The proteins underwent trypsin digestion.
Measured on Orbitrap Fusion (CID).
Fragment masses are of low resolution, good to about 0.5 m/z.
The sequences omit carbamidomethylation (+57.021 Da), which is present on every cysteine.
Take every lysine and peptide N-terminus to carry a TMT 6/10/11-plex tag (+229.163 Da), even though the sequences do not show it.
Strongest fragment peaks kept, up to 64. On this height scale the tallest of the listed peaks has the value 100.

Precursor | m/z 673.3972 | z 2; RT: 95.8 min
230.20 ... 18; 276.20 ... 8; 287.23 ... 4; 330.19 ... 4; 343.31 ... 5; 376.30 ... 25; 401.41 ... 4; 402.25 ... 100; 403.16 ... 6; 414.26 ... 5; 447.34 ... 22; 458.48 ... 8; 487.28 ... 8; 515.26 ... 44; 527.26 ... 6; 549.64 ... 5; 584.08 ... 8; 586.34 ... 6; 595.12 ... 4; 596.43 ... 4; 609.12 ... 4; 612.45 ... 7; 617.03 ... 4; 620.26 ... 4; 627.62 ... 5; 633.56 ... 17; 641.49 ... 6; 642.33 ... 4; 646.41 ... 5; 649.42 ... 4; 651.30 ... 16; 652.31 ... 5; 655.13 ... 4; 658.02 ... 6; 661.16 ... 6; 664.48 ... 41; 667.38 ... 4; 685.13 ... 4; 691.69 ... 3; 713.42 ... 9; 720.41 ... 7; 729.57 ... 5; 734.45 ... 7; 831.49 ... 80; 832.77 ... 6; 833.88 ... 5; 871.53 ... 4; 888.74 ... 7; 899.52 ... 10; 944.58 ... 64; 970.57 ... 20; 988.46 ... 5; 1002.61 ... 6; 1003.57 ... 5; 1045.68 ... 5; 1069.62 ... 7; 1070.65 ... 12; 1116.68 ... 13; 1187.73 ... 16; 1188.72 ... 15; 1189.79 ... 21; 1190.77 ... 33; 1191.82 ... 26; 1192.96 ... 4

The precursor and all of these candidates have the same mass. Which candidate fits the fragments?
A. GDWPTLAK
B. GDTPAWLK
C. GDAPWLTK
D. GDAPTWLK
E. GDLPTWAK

Best fit: E
Ion types: b and y; matched: 9 for A, 5 for B, 5 for C, 5 for D and 13 for E.

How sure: almost certain
Assigned peaks: 287.23 [b1], 376.30 [y1], 402.25 [b2], 403.16 [b2 isotope], 447.34 [y2], 487.28 [a3], 515.26 [b3], 612.45 [b4], 633.56 [y3], 664.48 [precursor-H2O++], 713.42 [b5], 734.45 [y4], 831.49 [y5], 871.53 [a6], 899.52 [b6], 944.58 [y6], 970.57 [b7]